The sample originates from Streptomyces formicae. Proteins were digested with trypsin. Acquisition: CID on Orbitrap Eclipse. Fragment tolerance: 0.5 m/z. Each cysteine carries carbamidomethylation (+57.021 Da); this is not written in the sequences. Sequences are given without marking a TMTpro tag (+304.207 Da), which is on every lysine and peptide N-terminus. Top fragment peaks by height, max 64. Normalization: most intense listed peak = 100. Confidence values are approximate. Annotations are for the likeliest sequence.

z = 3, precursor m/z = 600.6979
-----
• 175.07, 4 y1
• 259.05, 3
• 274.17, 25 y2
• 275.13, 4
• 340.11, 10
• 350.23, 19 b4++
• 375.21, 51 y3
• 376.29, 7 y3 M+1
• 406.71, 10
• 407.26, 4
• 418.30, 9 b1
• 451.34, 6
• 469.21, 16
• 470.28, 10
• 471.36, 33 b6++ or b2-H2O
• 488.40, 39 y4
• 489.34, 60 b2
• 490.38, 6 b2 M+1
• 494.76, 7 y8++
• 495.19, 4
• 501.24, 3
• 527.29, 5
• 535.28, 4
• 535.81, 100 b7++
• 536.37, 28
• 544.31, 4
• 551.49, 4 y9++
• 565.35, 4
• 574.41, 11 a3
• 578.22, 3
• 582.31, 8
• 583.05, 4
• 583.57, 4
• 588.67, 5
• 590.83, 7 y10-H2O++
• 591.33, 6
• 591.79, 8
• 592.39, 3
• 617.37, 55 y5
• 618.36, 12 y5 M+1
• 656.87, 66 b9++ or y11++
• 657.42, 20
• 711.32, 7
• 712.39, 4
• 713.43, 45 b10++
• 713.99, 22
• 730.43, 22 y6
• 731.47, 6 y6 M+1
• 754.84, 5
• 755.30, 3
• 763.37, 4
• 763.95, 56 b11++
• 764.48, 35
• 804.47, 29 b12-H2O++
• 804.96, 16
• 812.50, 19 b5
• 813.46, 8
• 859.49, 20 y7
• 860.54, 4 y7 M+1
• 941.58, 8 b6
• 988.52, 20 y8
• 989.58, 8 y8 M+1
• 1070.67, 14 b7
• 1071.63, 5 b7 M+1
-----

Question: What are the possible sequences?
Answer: LALPIEELELTVR, 0.99

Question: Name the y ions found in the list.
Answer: y1, y2, y3, y4, y5, y6, y7, y8 and y9.

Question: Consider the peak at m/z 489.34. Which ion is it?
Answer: You are looking at b2 at m/z 489.34, which corresponds to the first 2 residues (LA), charge 1+.

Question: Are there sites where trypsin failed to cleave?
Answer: No site was missed.

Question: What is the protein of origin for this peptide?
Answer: DNA-directed RNA polymerase subunit alpha (rpoA, A0A291QDG2), residues 247 to 259.